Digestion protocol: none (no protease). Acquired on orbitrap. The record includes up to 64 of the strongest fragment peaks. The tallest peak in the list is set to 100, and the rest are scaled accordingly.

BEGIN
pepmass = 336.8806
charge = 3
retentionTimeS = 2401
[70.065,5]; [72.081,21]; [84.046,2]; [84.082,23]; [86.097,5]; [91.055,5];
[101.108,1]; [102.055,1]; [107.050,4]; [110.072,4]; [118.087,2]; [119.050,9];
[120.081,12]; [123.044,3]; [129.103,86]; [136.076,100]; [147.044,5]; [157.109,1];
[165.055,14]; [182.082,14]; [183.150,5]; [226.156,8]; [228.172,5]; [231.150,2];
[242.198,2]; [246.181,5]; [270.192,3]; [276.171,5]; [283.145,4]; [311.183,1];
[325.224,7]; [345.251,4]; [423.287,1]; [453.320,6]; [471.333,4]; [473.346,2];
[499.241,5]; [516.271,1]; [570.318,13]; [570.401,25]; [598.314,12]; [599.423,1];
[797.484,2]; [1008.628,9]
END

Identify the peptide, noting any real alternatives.
YFKPKVKV (0.99)

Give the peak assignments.
70.065 Imm-P
72.081 Imm-V
84.082 Imm-K-NH3
101.108 Imm-K
118.087 y1
120.081 Imm-F
136.076 Imm-Y
226.156 internal-KP
228.172 y2-H2O
246.181 y2
276.171 internal-FK
283.145 a2
325.224 internal-PKV
345.251 y3
423.287 y7²⁺
453.320 internal-KPKV
473.346 y4
570.401 y5
1008.628 precursor

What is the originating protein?
T-cell immunomodulatory protein (ITFG1, Q8TB96), residues 84 to 91.

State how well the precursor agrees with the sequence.
Theoretical m/z 336.8795; mass error +3.1 ppm.

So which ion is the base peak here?
The m/z 136.076 peak is Imm-Y, meaning the immonium ion of tyrosine.